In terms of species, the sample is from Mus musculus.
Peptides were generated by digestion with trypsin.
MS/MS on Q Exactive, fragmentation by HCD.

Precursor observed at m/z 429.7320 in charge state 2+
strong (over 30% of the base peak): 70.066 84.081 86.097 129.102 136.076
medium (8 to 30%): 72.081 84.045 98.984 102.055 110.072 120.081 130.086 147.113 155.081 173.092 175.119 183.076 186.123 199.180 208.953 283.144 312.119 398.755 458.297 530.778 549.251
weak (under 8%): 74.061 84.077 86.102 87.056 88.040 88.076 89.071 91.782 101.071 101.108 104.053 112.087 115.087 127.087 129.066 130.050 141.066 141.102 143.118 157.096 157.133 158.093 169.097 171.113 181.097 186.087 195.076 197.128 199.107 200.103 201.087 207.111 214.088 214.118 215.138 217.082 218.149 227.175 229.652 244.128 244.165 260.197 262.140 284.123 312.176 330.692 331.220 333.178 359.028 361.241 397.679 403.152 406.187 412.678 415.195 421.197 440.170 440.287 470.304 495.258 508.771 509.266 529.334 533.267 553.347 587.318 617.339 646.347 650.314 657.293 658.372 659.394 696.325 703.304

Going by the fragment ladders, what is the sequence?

The precursor ion (m/z 429.7320, charge 2+) has a neutral mass of 857.449 Da.

y-ion series, C-terminus onward, starting at 19.018 (water plus a proton):
y1 147.113: +128.095 = K
y2 260.197: +113.084 = L/I
y3 361.241: +101.044 = T
y4 458.297: +97.056 = P
y5 529.334: +71.037 = A
y6 658.372: +129.038 = E
The gap from the last y ion to the whole peptide (MH+) is 200.08, which corresponds to perhaps A + E (order unknown)

From these steps alone: <200.08>EAPTLK. L stands for leucine or isoleucine, which have the same mass.

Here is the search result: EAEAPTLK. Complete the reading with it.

EA weighs 200.080, for the gap of 200.08.
Its calculated mass is 857.449 Da, and the precursor gives 857.449.

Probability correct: 0.99
Peak assignments:
m/z 70.066: P immonium
m/z 74.061: T immonium
m/z 84.045: E-18 immonium
m/z 84.081: K-17 immonium
m/z 86.097: L/I immonium
m/z 101.108: K immonium
m/z 102.055: a1
m/z 129.102: y1-18
m/z 130.086: y1-17
m/z 147.113: y1
m/z 173.092: a2
m/z 183.076: b2-18
m/z 201.087: b2
m/z 229.652: y4^2
m/z 260.197: y2
m/z 312.119: b3-18
m/z 361.241: y3
m/z 440.287: y4-18
m/z 458.297: y4
m/z 529.334: y5
m/z 658.372: y6